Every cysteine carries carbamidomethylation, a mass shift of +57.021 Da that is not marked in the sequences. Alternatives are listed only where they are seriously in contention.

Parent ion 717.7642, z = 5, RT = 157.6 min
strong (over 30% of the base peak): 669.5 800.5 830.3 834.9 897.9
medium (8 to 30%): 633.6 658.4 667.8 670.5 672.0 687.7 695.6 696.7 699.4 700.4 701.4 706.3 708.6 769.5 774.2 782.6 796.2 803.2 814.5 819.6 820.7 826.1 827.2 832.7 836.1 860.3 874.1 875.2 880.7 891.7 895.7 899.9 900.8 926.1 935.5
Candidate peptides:
#1 IHHPDVSDSEDSKLQFHLIADAYAILGNVHSR (90%)
Chemical formula: C158H242N46O50
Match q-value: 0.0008
Precursor neutral mass: 3583.785 Da
Peaks accounted for: [(669.5, "y6"), (670.5, "y6 13C"), (699.4, "b6"), (782.6, "y7"), (895.7, "y8 or y24^3"), (897.9, "b24^3")]

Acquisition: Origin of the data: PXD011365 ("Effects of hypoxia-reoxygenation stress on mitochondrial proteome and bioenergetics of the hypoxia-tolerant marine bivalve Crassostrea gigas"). The analysed material came from Magallana gigas. Sample conditions: material: gill mitochondria; extract: phosphoprotein-enriched mitochondrial proteins. Digest: trypsin. Fragmentation mode: CID. Expect fragment mass errors of up to 0.5 m/z.